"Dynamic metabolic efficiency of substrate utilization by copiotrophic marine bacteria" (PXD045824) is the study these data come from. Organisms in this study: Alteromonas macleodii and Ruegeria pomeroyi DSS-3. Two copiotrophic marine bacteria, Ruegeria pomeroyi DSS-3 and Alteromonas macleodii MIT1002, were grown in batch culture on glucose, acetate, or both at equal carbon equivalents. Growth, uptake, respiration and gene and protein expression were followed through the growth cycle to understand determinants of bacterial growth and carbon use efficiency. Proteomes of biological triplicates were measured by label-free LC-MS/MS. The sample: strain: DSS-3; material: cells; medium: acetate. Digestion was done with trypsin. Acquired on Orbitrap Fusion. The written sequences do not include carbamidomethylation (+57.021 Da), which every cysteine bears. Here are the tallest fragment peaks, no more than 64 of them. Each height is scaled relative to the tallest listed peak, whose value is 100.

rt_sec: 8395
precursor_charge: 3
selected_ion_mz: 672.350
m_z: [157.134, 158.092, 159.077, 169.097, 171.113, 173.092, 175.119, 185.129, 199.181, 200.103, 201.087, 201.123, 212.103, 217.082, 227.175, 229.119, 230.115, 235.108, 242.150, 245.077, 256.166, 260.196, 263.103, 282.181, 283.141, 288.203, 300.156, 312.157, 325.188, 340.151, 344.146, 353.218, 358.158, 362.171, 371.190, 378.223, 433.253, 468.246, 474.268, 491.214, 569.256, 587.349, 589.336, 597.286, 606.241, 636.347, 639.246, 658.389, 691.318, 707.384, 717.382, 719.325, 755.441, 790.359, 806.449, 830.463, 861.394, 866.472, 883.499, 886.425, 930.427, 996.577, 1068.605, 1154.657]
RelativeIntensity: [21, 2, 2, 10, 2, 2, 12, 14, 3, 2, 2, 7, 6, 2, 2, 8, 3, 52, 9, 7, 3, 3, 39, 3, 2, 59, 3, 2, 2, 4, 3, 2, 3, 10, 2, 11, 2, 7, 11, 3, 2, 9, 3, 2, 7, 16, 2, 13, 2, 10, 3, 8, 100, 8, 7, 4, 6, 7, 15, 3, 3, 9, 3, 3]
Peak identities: 175.119 [y1]; 288.203 [y2]; 474.268 [y4]; 587.349 [y5]; 658.389 [y6]; 755.441 [y7]; 378.223 [y7^2+]; 883.499 [y8]; 996.577 [y9]; 1154.657 [y11]; 263.103 [b2]; 362.171 [b3]; 491.214 [b4]; 606.241 [b5]; 719.325 [b6]; 790.359 [b7]; 861.394 [b8]; 158.092 [y1-NH3]; 866.472 [y8-NH3]; 930.427 [b9-H2O]; 235.108 [a2]; 157.134 [int IA-CO]; 159.077 [int AS]; 169.097 [int PA]; 185.129 [int IA]; 201.123 [int VE-CO]; 212.103 [int AAS-H2O]; 217.082 [int ED-CO]; 229.119 [int VE]; 230.115 [int AAS]; 242.150 [int LQ]; 245.077 [int ED]; 256.166 [int IAA]; 282.181 [int PAI]; 300.156 [int DIA]; 340.151 [int EDI-H2O]; 344.146 [int VED]; 353.218 [int PAIA]; 358.158 [int EDI]; 371.190 [int DIAA]; 468.246 [int PAIAD]
Shortlist:
1) DFVEDIAASALQPAIADLR - confident, 99%
Calculated mass: 2014.0371 Da
Intensity explained: 86%
Bonds covered: 15 of 18
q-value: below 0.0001
Protein match: OsmC-like family protein (SPO2301, Q5LR31)
Location: 170-188
Observed mass: 2014.028 Da
Stretches of unproven order: D1-F2, S9-A10, A16-D17